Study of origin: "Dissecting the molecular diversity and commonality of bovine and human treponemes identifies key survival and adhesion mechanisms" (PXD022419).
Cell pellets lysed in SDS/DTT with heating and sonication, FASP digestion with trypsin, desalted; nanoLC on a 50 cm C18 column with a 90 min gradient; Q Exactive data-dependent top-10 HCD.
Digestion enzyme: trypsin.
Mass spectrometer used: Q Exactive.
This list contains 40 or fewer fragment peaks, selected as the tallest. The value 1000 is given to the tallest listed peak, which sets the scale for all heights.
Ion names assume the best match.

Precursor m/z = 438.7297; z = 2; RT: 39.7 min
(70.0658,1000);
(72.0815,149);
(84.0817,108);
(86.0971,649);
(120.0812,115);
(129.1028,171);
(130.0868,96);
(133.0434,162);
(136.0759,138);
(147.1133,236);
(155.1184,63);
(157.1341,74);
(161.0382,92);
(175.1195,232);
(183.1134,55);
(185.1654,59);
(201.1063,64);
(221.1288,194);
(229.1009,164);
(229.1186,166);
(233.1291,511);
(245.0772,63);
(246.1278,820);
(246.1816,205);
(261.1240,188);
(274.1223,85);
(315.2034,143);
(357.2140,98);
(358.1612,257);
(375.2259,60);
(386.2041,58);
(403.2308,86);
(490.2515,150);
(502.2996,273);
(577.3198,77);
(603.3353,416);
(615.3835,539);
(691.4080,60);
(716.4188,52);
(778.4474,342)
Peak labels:
immonium V	72.0815
immonium K-NH3	84.0817
immonium L/I	86.0971
y1-H2O+	129.1028
y1-NH3+	130.0868
a1+	133.0434
y1+	147.1133
a2+	246.1278
y2+	246.1816
b2+	274.1223
y3-H2O+	357.2140
int(LDE)	358.1612
y3+	375.2259
y4+	490.2515
y5+	603.3353
y6+	716.4188
Likeliest peptide: C[+57.0215]ILDEVK
How sure: 99%
Other possibilities: none
Modified residues: carbamidomethylation on C1
Elemental formula: C37H65N9O13S
Theoretical neutral mass: 875.4423 Da
Precursor mass error: +3.0 ppm
Matched intensity: 44%
Bonds covered: 6 of 6
From protein: UDP-N-acetylenolpyruvoylglucosamine reductase (murB, A0A0B7GRS9)
Residues: 167-173
Neutral mass: 875.445 Da
Residues whose order the peaks leave open: none